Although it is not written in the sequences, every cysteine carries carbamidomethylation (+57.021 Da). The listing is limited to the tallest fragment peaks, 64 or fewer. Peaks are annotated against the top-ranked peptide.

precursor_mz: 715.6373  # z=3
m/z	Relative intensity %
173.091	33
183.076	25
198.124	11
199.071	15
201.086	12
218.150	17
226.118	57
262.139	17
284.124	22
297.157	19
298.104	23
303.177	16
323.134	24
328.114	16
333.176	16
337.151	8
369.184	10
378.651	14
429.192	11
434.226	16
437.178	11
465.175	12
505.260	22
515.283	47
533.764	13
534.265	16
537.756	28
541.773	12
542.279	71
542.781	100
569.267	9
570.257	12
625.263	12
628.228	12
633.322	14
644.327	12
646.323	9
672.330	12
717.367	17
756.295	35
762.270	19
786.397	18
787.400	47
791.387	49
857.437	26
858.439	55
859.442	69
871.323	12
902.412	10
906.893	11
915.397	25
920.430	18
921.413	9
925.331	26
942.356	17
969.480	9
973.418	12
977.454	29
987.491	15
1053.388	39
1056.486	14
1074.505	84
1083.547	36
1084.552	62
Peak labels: 262.14 = y2+; 333.18 = y3+; 434.23 = y4+; 505.26 = y5+; 633.32 = y6+; 791.39 = y8+; 920.43 = y9+; 977.45 = y10+; 1074.51 = y11+; 537.76 = y11++; 915.40 = y17++; 201.09 = b2+; 902.41 = y9-H2O+; 1056.49 = y11-H2O+; 906.89 = y17-NH3++; 183.08 = b2-H2O+; 298.10 = b3-H2O+; 762.27 = b7-H2O+; 925.33 = b8-H2O+; 1053.39 = b9-H2O+; 173.09 = a2+; 284.12 = int. ADP; 328.11 = int. DPD; 465.18 = int. PDDH; 756.30 = int. PDDHYQ
Interpretation: EADPDDHYQPGEGTQATADK (prob. 99%)
Molecular formula: C88H129N25O38
Calculated mass: 2143.8930 Da
Error: -1.4 ppm
Matched intensity: 39%
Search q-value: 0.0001
Taxon: Homo sapiens
Precursor neutral mass: 2143.890 Da
Residues the ladder does not order: E1-A2, P4-Q9, G13-T14, D19-K20
Further peaks fit a co-eluting peptide: ESEPQAAAEPAEAK (2+), giving 218.15 = y2+; 515.28 = y5+; 644.33 = y6+; 786.40 = y8+; 857.44 = y9+

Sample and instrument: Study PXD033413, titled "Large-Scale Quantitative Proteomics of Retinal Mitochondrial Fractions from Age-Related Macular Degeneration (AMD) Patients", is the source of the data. Species of origin: Homo sapiens. Sample details: material: retinal pigment epithelium, organelle-enriched fraction; clinical group: no AMD (Minnesota Grading System stage 1). Peptides were produced with trypsin as the protease. Analysis was carried out on Orbitrap Fusion Lumos.